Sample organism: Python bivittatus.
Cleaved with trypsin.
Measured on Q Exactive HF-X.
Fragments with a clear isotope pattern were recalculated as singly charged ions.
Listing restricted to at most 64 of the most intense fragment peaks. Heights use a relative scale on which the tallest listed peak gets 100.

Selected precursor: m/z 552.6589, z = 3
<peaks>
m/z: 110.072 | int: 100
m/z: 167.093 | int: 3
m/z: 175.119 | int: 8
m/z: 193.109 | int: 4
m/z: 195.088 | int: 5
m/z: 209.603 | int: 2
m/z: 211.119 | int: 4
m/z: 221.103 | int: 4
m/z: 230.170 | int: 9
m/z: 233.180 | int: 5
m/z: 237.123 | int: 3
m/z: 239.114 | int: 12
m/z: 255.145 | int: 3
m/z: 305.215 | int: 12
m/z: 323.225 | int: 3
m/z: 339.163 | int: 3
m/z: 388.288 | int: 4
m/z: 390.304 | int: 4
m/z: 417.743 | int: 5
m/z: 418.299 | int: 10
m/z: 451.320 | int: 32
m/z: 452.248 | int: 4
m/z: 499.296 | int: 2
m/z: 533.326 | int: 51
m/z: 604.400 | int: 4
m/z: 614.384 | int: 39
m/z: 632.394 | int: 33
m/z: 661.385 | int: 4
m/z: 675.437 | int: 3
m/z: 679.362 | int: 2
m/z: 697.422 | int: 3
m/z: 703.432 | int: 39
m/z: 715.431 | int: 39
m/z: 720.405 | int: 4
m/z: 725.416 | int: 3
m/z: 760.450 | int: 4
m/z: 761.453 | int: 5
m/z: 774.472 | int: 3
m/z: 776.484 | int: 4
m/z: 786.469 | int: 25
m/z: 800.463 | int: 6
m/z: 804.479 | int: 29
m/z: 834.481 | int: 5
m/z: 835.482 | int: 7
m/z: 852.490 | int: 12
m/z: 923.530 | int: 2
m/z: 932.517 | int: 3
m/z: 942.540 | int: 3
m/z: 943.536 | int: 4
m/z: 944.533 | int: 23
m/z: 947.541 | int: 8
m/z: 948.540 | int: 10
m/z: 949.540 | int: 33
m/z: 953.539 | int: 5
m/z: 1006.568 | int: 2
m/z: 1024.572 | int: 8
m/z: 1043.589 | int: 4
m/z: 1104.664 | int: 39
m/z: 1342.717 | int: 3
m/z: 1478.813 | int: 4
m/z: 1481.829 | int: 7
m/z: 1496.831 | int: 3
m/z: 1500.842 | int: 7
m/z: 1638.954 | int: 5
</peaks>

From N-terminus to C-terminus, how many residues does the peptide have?
Residue count: 9.

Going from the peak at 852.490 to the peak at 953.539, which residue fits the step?
The spacing of 101.049 matches threonine (T), whose residue mass is 101.048.

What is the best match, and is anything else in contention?
(tmtpro)-LDVATHTYK(tmtpro)
Chance of being right: 0.99

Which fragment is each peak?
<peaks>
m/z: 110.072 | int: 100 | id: imm. H
m/z: 167.093 | int: 3 | id: n/a
m/z: 175.119 | int: 8 | id: n/a
m/z: 193.109 | int: 4 | id: n/a
m/z: 195.088 | int: 5 | id: n/a
m/z: 209.603 | int: 2 | id: n/a
m/z: 211.119 | int: 4 | id: internal-TH-CO
m/z: 221.103 | int: 4 | id: internal-TH-H2O
m/z: 230.170 | int: 9 | id: n/a
m/z: 233.180 | int: 5 | id: n/a
m/z: 237.123 | int: 3 | id: n/a
m/z: 239.114 | int: 12 | id: internal-TH
m/z: 255.145 | int: 3 | id: n/a
m/z: 305.215 | int: 12 | id: cleaved tag
m/z: 323.225 | int: 3 | id: n/a
m/z: 339.163 | int: 3 | id: n/a
m/z: 388.288 | int: 4 | id: n/a
m/z: 390.304 | int: 4 | id: a(1)
m/z: 417.743 | int: 5 | id: y(4)-H2O^2
m/z: 418.299 | int: 10 | id: b(1)
m/z: 451.320 | int: 32 | id: y(1)
m/z: 452.248 | int: 4 | id: n/a
m/z: 499.296 | int: 2 | id: n/a
m/z: 533.326 | int: 51 | id: b(2)
m/z: 604.400 | int: 4 | id: a(3)
m/z: 614.384 | int: 39 | id: y(2)
m/z: 632.394 | int: 33 | id: b(3)
m/z: 661.385 | int: 4 | id: n/a
m/z: 675.437 | int: 3 | id: a(4)
m/z: 679.362 | int: 2 | id: n/a
m/z: 697.422 | int: 3 | id: y(3)-H2O
m/z: 703.432 | int: 39 | id: b(4)
m/z: 715.431 | int: 39 | id: y(3)
m/z: 720.405 | int: 4 | id: n/a
m/z: 725.416 | int: 3 | id: n/a
m/z: 760.450 | int: 4 | id: n/a
m/z: 761.453 | int: 5 | id: n/a
m/z: 774.472 | int: 3 | id: n/a
m/z: 776.484 | int: 4 | id: a(5)
m/z: 786.469 | int: 25 | id: b(5)-H2O
m/z: 800.463 | int: 6 | id: n/a
m/z: 804.479 | int: 29 | id: b(5)
m/z: 834.481 | int: 5 | id: y(4)-H2O
m/z: 835.482 | int: 7 | id: n/a
m/z: 852.490 | int: 12 | id: y(4)
m/z: 923.530 | int: 2 | id: b(6)-H2O
m/z: 932.517 | int: 3 | id: n/a
m/z: 942.540 | int: 3 | id: n/a
m/z: 943.536 | int: 4 | id: n/a
m/z: 944.533 | int: 23 | id: n/a
m/z: 947.541 | int: 8 | id: n/a
m/z: 948.540 | int: 10 | id: n/a
m/z: 949.540 | int: 33 | id: n/a
m/z: 953.539 | int: 5 | id: y(5)
m/z: 1006.568 | int: 2 | id: y(6)-H2O
m/z: 1024.572 | int: 8 | id: y(6)
m/z: 1043.589 | int: 4 | id: n/a
m/z: 1104.664 | int: 39 | id: n/a
m/z: 1342.717 | int: 3 | id: n/a
m/z: 1478.813 | int: 4 | id: n/a
m/z: 1481.829 | int: 7 | id: n/a
m/z: 1496.831 | int: 3 | id: n/a
m/z: 1500.842 | int: 7 | id: n/a
m/z: 1638.954 | int: 5 | id: n/a
</peaks>

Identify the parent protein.
Myotilin isoform X1 (MYOT, A0A9F2NW81), residues 457 to 465.

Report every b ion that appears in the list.
b1, b2, b3, b4 and b5.